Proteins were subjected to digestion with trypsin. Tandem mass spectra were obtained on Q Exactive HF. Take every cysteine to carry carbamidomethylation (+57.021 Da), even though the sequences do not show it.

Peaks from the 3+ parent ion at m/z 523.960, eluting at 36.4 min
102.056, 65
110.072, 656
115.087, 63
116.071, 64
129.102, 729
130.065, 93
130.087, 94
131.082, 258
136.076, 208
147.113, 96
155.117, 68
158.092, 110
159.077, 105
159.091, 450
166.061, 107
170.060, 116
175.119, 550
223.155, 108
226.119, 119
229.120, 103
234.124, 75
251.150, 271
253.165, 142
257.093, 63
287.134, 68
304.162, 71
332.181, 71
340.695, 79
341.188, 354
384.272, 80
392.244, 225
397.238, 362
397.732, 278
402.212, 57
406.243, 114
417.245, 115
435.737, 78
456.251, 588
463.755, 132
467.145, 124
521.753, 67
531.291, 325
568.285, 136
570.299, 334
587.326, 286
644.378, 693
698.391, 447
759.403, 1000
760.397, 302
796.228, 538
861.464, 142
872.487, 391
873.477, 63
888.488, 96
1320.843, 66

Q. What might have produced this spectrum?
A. IRADNKLDINLER (0.99)

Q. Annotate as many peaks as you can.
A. 759.40 (y6), 644.38 (y5), 456.25 (b4), 175.12 (y1), 698.39 (b6), 872.49 (y7), 397.24 (b7-H2O^2+), 341.19 (b6-NH3^2+), 570.30 (b5), 531.29 (y4), 397.73 (b7-NH3^2+), 253.17 (b2-NH3), 463.76 (b8^2+), 417.25 (y3), 406.24 (b7^2+), 158.09 (y1-NH3), 229.12 (internal LD), 340.70 (b6-H2O^2+), 304.16 (y2), 287.13 (y2-NH3), 102.06 (E immonium)

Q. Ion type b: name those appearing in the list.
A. b4, b5, b6, b7 and b8.